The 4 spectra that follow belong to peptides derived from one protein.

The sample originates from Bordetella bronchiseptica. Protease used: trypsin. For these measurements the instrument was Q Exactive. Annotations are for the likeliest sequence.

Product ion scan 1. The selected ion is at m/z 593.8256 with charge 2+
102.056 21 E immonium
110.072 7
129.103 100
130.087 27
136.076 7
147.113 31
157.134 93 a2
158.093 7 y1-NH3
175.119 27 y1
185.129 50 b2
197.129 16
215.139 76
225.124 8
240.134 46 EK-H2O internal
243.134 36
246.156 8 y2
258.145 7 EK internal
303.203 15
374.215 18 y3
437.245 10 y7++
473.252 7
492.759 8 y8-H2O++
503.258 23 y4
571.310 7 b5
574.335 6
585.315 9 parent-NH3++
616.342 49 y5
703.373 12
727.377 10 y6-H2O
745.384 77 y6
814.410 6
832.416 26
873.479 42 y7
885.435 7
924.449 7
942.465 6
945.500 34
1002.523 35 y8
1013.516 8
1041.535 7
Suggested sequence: ALEKELEQAR (prob. 0.99)
Another precursor seems to contribute: ELLEERDGVK, charge 2, m/z 594.32; its peaks: y1 147.113, b2 243.134, y3 303.203, y5 574.335, y6 703.373, y7 832.416, b7 885.435, y8 945.500

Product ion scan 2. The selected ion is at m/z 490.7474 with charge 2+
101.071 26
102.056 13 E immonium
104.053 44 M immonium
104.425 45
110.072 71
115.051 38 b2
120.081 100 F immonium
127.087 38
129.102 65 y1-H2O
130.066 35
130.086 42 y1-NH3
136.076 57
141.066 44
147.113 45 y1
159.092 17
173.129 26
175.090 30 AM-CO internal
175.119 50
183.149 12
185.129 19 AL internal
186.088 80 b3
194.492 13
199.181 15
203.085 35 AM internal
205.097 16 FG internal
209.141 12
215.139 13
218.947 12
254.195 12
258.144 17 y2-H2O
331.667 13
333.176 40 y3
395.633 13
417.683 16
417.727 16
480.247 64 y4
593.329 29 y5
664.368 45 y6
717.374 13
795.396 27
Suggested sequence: GGAMALFGEK (prob. 0.99)

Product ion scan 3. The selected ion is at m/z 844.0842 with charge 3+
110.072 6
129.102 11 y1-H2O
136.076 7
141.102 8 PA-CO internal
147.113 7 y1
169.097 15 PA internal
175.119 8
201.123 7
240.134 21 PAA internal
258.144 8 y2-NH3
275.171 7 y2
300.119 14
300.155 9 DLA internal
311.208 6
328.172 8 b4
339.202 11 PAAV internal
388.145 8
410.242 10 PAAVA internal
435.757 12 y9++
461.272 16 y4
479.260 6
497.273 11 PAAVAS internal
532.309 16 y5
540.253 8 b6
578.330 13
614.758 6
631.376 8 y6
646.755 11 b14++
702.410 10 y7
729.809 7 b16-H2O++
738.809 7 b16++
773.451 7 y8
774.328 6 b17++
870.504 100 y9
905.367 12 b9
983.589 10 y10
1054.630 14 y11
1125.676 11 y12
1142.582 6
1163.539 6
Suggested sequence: GGGRPDM(ox)AM(ox)GGGTDLAALPAAVASVQK (prob. 0.99)

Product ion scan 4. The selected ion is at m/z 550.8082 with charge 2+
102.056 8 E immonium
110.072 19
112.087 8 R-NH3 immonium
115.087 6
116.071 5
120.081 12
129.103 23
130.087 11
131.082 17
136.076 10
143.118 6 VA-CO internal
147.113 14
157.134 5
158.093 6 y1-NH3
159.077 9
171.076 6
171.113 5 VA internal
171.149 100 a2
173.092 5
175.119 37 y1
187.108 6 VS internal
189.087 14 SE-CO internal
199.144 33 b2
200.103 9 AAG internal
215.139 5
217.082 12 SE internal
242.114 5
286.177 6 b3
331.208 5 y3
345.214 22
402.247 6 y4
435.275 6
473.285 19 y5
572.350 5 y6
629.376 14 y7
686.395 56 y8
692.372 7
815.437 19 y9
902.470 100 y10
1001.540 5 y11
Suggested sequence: VVSEGGVAAGVR (prob. 0.99)

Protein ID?
Alanine--tRNA ligase (alaS, Q7WHL6).

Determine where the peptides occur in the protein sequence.
GGAMALFGEK (637-646), VVSEGGVAAGVR (679-690), ALEKELEQAR (738-747), GGGRPDMAMGGGTDLAALPAAVASVQK (842-868).

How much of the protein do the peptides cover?
7% of the protein: 59 of 874 residues.